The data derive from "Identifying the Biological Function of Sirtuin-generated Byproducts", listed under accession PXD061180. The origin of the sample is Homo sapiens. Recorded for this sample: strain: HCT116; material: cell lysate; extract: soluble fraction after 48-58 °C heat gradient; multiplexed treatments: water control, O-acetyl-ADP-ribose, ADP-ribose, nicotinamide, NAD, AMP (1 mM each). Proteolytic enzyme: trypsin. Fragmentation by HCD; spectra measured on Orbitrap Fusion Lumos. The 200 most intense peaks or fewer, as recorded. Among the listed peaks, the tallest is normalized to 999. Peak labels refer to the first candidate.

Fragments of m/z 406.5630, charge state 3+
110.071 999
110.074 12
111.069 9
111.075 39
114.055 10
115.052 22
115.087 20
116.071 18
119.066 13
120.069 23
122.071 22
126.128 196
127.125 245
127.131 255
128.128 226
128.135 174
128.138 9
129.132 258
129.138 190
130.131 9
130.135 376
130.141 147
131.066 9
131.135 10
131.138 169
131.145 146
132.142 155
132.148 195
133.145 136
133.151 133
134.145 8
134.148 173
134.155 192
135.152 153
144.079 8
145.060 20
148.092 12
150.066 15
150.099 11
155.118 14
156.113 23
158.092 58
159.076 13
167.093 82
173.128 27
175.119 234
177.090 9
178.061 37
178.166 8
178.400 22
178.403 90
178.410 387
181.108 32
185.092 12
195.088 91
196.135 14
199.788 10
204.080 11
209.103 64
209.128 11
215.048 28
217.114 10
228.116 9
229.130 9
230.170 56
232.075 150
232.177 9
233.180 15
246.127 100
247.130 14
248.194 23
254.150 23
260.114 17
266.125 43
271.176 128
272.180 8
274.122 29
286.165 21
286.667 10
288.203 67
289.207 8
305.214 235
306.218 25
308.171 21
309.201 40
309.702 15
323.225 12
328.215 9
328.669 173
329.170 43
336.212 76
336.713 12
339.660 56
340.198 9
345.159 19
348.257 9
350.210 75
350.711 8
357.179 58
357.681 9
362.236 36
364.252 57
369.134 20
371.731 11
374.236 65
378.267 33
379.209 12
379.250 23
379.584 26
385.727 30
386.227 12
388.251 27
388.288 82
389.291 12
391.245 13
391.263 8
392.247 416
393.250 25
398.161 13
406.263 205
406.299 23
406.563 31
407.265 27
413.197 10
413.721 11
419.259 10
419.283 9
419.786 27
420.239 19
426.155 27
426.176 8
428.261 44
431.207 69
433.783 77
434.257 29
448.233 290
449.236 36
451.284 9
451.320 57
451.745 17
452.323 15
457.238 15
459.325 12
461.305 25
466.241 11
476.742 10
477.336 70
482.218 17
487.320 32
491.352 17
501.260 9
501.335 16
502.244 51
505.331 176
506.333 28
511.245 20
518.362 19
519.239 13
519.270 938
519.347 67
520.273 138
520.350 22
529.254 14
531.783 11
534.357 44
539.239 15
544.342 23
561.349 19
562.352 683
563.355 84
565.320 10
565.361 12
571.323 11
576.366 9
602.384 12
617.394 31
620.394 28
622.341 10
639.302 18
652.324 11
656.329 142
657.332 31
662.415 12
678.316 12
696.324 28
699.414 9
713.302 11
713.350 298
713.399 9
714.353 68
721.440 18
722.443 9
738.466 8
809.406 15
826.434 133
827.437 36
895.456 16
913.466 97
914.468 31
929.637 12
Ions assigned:
175.119	y_1
288.203	y_2
448.233	y_3
519.270	y_4
656.329	y_5
328.669	y_5(2+)
713.350	y_6
357.179	y_6(2+)
826.434	y_7
413.721	y_7(2+)
392.247	b_1
505.331	b_2
562.352	b_3
699.414	b_4
350.210	b_4(2+)
385.727	b_5(2+)
158.092	y_1-17
271.176	y_2-17
431.207	y_3-17
501.260	y_4-18
502.244	y_4-17
639.302	y_5-17
696.324	y_6-17
809.406	y_7-17
487.320	b_2-18
544.342	b_3-18
364.252	a_1
477.336	a_2
534.357	a_3
406.563	parent(3+)
167.093	int(GH-28)
181.108	int(HA-28)
195.088	int(GH)
204.080	int(AC(+57.02)-28)
209.103	int(HA)
232.075	int(AC(+57.02))
246.127	int(C(+57.02)I-28)
266.125	int(GHA)
274.122	int(C(+57.02)I)
308.171	int(LGH)
345.159	int(AC(+57.02)I)
369.134	int(HAC(+57.02))
379.209	int(LGHA)
426.155	int(GHAC(+57.02))
482.218	int(HAC(+57.02)I)
110.071	imm. H
305.214	tag ion
126.128	tag reporter
127.125	tag reporter
127.131	tag reporter
128.128	tag reporter
128.135	tag reporter
128.138	tag reporter
129.132	tag reporter
129.138	tag reporter
130.131	tag reporter
130.135	tag reporter
130.141	tag reporter
131.135	tag reporter
131.138	tag reporter
131.145	tag reporter
132.142	tag reporter
132.148	tag reporter
133.145	tag reporter
133.151	tag reporter
134.145	tag reporter
134.148	tag reporter
134.155	tag reporter
135.152	tag reporter
111.075	imm. H+i
247.130	int(C(+57.02)I-28)+i
272.180	y_2-17+i
289.207	y_2+i
306.218	tag ion+i
329.170	y_5(2+)+i
350.711	b_4(2+)+i
357.681	y_6(2+)+i
386.227	b_5(2+)+i
393.250	b_1+i
449.236	y_3+i
506.333	b_2+i
520.273	y_4+i
563.355	b_3+i
657.332	y_5+i
714.353	y_6+i
827.437	y_7+i
Interpretation: (+304.21)-SLGHAC(+57.02)IR 0.99
PTMs: a TMTpro tag on the N-terminus and carbamidomethylation on C6
Precursor mass error: +0.0 ppm
Cleavages seen: 7 of 7
Neutral mass: 1216.667 Da